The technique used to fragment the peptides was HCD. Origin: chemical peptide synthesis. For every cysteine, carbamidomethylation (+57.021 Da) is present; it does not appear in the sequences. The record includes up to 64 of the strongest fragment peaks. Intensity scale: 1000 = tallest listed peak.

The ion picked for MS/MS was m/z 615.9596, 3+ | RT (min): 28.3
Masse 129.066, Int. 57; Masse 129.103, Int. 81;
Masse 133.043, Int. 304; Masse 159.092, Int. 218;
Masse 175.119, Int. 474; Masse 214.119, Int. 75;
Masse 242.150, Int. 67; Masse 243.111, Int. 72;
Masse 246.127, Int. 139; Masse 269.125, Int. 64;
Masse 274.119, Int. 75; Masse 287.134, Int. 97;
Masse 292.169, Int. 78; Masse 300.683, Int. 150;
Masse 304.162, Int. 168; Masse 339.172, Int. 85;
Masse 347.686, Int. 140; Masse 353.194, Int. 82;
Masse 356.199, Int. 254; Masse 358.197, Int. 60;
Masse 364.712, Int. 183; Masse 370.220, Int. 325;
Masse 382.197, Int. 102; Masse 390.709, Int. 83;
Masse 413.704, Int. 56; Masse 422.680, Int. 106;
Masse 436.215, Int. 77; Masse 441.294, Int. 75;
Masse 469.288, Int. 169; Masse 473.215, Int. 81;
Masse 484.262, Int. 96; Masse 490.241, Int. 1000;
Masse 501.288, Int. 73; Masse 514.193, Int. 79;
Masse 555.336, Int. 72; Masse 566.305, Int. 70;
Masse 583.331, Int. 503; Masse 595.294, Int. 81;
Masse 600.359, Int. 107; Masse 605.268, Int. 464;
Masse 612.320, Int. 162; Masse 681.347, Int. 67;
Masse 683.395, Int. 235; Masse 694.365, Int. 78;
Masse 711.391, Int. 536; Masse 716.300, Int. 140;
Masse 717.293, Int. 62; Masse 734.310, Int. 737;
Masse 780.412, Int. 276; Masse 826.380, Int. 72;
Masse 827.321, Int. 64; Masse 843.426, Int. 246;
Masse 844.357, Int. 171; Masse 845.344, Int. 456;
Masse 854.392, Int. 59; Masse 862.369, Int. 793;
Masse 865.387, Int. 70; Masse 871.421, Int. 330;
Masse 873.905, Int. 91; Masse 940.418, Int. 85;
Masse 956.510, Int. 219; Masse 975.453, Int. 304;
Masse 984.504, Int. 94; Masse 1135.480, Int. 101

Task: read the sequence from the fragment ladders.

Charge 3+ and m/z 615.9596 put the neutral mass of the precursor at 1844.857 Da.

Start at 19.018 (water plus a proton) and follow the y series from the C-terminus:
y1 175.119: +156.101 = R
y2 304.162: +129.043 = E
y3 490.241: +186.079 = W
y4 605.268: +115.027 = D
y5 734.310: +129.042 = E
y6 862.369: +128.059 = Q
y7 975.453: +113.084 = L/I
y8 1135.480: +160.027 = C(+57.02)
Whole peptide (MH+) minus the last y ion: 710.38 = a gap, left open

b series, read from the N-terminus, beginning at a proton (1.007):
b2 214.119: +213.112 = possibly G + R, or N + V
b3 370.220: +156.101 = R
b4 469.288: +99.068 = V
b5 583.331: +114.043 = N
b6 711.391: +128.060 = Q
b7 871.421: +160.030 = C(+57.02)
b8 984.504: +113.083 = L/I

What the steps support is (213.112 Da)RVNQCLQEDWER; they leave the rest open. L is written for L/I.

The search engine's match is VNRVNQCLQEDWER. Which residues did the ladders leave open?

- VN: calculated 213.111, observed 213.112
The peptide's calculated mass is 1844.859 Da.

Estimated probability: 99%
Labelled peaks:
133.043	imm C(cam)
159.092	imm W
175.119	y1
214.119	b2
242.150	int(LQ)
243.111	int(NQ)
287.134	y2-NH3
292.169	b5^2
304.162	y2
347.686	b6-NH3^2
353.194	b3-NH3
356.199	b6^2
370.220	b3
422.680	y6-H2O^2
436.215	b7^2
441.294	a4
469.288	b4
473.215	y3-NH3
484.262	int(NRVN)
490.241	y3
555.336	a5
566.305	b5-NH3
583.331	b5
605.268	y4
683.395	a6
694.365	b6-NH3
711.391	b6
716.300	y5-H2O
734.310	y5
843.426	a7
844.357	y6-H2O
845.344	y6-NH3
854.392	b7-NH3
862.369	y6
865.387	y13-NH3^2
871.421	b7
873.905	y13^2
956.510	a8
975.453	y7
984.504	b8
1135.480	y8